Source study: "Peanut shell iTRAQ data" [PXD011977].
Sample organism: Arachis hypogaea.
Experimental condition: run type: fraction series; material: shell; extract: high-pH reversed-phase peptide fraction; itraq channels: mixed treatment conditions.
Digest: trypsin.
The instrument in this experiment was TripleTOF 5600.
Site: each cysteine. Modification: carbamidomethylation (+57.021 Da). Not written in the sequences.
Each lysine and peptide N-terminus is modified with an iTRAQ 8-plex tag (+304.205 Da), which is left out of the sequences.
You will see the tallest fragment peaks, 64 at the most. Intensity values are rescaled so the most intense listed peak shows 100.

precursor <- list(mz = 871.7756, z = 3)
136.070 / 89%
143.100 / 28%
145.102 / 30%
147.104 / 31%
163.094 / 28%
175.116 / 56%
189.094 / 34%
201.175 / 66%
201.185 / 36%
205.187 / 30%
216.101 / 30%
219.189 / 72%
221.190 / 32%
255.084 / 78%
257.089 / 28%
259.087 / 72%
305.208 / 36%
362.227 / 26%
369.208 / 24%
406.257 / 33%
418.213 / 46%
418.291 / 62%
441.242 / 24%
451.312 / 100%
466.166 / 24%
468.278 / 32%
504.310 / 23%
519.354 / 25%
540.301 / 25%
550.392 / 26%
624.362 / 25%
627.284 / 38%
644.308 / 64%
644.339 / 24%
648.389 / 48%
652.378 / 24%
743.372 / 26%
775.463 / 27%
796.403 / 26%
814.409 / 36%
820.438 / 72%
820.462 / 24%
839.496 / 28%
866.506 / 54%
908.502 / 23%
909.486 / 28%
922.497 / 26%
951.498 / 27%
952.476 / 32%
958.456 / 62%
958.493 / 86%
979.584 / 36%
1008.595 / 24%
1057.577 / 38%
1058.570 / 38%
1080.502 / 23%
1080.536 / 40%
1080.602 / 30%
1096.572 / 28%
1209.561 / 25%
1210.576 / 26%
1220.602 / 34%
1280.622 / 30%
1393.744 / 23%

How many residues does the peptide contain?
It contains 21 residues.

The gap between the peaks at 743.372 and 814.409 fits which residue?
The gap equals 71.037 and corresponds to alanine (A), which has a residue mass of 71.037.

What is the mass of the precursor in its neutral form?
Take the m/z, subtract 1.00728, multiply what remains by 3, and you get 2612.305 Da.

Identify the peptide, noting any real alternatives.
TIEGDMEEALYVSGAVPEQDR (confidence 99%)

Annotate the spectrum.
175.12 -> y1, 216.10 -> internal-SGA, 406.26 -> b1, 418.21 -> y3, 519.35 -> b2, 627.28 -> y5-NH3, 644.31 -> y5, 648.39 -> b3, 743.37 -> y6, 796.40 -> y7-H2O, 814.41 -> y7, 820.44 -> b5, 958.46 -> y9, 1080.50 -> b7, 1209.56 -> b8, 1220.60 -> y11, 1280.62 -> b9